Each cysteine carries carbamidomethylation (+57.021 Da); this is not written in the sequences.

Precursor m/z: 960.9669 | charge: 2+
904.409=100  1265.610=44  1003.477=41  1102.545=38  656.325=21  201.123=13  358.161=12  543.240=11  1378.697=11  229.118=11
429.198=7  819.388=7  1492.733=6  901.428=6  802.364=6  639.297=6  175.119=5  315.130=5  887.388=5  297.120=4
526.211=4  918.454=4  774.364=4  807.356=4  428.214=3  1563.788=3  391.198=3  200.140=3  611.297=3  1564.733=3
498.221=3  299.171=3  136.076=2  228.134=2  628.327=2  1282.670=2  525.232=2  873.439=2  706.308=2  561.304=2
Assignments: {"175.119": "y1", "807.356": "y7", "904.409": "y8", "1003.477": "y9", "1102.545": "y10", "1265.610": "y11", "1378.697": "y12", "1492.733": "y13", "229.118": "b2", "358.161": "b3", "429.198": "b4", "543.240": "b5", "656.325": "b6", "819.388": "b7", "918.454": "b8", "887.388": "y8-NH3", "525.232": "b5-H2O", "526.211": "b5-NH3", "639.297": "b6-NH3", "802.364": "b7-NH3", "901.428": "b8-NH3", "201.123": "a2", "628.327": "a6", "200.140": "internal-NL-CO", "228.134": "internal-NL", "297.120": "internal-EAN-H2O", "299.171": "internal-ANL", "315.130": "internal-EAN", "391.198": "internal-NLY", "428.214": "internal-IEAN", "136.076": "imm(Y)"}
Rank 1: DIEANLYVVPGSGYHMR - secure, 99%
PTMs: none
Formula: C85H129N23O26S
Monoisotopic mass: 1919.9200 Da
Intensity explained: 94%
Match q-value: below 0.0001
Neutral mass: 1919.919 Da
Residues whose order the peaks leave open: D1-I2, G11-M16

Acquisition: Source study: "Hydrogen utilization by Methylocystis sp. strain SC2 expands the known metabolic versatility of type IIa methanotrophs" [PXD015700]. The material is from Methylocystis hydrogenophila. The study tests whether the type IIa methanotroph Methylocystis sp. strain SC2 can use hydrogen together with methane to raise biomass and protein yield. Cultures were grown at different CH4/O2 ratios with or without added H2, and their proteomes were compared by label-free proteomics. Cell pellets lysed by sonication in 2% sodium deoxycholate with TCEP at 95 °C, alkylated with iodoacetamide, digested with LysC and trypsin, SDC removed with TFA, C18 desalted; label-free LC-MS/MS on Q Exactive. The sample: strain: SC2; material: cells. Enzymatic digestion was performed using trypsin. Which instrument? Q Exactive.